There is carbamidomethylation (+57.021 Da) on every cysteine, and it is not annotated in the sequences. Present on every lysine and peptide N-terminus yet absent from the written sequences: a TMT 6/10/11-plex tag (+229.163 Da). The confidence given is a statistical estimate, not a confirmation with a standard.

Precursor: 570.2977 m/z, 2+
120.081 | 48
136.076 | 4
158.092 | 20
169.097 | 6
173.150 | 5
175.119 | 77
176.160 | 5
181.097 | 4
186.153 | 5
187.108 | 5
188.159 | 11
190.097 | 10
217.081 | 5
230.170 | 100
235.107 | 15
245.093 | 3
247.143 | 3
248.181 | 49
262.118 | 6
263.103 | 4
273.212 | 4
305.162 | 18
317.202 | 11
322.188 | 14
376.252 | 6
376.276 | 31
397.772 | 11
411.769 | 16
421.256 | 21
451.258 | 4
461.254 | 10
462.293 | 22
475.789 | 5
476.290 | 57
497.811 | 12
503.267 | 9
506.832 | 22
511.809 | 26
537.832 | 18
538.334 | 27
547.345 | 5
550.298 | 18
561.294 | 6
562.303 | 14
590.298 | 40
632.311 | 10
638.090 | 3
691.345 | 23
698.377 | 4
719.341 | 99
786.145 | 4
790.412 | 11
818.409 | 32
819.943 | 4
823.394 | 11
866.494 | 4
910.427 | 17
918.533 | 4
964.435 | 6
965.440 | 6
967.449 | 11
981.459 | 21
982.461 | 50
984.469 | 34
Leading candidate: SGSEEVFR
Estimated confidence: confident
Mods: only the fixed ones
Elemental formula: C46[13C]4H79N12[15N]O17
Precursor mass error: -1.1 ppm
Intensity explained: 49%
Backbone bonds with an ion: 6 of 7
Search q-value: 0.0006
Species: Homo sapiens
Precursor neutral mass: 1138.581 Da
Labelled peaks: F immonium (120.08); y1-NH3+ (158.09); y1+ (175.12); intact tag (230.17); y2-NH3+ (305.16); b1+ (317.20); y2+ (322.19); y3+ (421.26); b3+ (461.25); y4+ (550.30); precursor-H2O++ (561.29); a4+ (562.30); b4+ (590.30); a5+ (691.35); b5+ (719.34); a6+ (790.41); b6+ (818.41); y7+ (823.39)

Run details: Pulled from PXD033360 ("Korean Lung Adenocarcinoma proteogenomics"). In terms of species, the sample is from Homo sapiens. The sample: material: lung tissue; clinical group: never-smoker lung adenocarcinoma without EGFR or ALK alteration; extract: tryptic peptides, high-pH reversed-phase fraction, global proteome; fraction: 17. The digest was prepared with trypsin. How were the spectra acquired? On Q Exactive, using HCD.